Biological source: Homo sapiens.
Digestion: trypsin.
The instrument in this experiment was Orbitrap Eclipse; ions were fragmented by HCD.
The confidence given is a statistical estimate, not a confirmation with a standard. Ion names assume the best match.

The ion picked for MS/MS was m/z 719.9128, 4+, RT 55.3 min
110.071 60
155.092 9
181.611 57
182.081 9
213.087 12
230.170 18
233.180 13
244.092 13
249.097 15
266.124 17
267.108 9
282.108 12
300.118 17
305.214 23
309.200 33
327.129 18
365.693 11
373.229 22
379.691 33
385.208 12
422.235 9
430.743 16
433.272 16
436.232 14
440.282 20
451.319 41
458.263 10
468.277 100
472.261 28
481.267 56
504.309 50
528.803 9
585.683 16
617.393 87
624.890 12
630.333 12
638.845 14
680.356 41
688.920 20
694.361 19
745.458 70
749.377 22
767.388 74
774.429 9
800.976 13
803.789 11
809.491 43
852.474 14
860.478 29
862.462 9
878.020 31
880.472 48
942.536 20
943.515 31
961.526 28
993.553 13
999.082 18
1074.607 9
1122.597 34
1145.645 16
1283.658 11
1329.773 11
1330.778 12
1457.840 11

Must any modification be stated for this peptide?
Yes, it is modified: a TMTpro tag on the N-terminus and a TMTpro tag on K19.

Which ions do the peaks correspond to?
y1 +K(+304.21) = 451.319, y8^2 = 624.890, y9^2 +Q = 688.920, y10^2 +I = 745.458, y11^2 +Q = 809.491, y12^2 +H = 878.020, y12^3 = 585.683, y14^2 +LE = 999.082, y18^3 = 803.789, b1 +(+304.21)-Y = 468.277, b3 +PD = 680.356, b4 +S = 767.388, b5 +I = 880.472, b6 +L = 993.553, b7 +E = 1122.597, b8^2 +H = 630.333, b9^2 +Q = 694.361, y11-NH3^2 = 800.976, b4-H2O = 749.377, b5-H2O = 862.462, a1 = 440.282, a5 = 852.474, internal PD = 213.087, internal EH-H2O = 249.097, internal HQ = 266.124, internal EH = 267.108, internal PDS-H2O = 282.108, internal PDS = 300.118, Imm-H = 110.071, intact tag = 305.214

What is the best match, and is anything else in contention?
- (+304.21)-YPDSILEHQIQVRPFNALK(+304.21), high, 99%

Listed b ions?
b1, b3, b4, b5, b6, b7, b8 and b9.

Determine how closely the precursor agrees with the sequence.
The m/z calculates to 719.9124, so the error is +0.5 ppm.